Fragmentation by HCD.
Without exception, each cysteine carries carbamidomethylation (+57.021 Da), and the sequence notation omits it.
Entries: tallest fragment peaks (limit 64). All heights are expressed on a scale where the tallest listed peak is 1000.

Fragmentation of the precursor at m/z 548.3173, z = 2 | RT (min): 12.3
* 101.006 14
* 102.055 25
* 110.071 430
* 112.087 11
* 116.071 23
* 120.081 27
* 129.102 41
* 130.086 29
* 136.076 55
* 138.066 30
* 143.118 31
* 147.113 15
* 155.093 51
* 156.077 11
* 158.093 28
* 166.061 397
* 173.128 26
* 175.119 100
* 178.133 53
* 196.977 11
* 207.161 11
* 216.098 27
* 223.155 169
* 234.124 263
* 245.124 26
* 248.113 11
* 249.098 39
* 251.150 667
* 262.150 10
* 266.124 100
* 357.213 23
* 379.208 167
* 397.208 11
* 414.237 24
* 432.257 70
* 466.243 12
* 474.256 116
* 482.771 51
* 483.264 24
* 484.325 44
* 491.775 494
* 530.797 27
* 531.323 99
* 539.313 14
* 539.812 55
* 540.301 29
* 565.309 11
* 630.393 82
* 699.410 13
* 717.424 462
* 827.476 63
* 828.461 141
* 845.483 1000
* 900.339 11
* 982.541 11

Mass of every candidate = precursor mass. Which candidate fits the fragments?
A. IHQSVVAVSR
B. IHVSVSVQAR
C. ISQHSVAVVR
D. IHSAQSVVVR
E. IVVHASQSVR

A

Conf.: 99%
Peak annotations: y8 (845.48) | b2 (251.15) | y9^2+ (491.78) | y7 (717.42) | imm H (110.07) | a2 (223.16) | b3 (379.21) | y8-NH3 (828.46) | internal-HQ (266.12) | y1 (175.12) | y5 (531.32) | y6 (630.39) | y4 (432.26) | y8-H2O (827.48) | y9-H2O^2+ (482.77) | y1-NH3 (158.09) | internal-QS (216.10) | y2-NH3 (245.12) | y9-NH3^2+ (483.26) | y8-H2O^2+ (414.24) | internal-SVVA (357.21) | prec-H2O^2+ (539.31) | y7-H2O (699.41) | b4 (466.24) | y9 (982.54) | imm R-NH3 (112.09) | b5 (565.31) | y2 (262.15)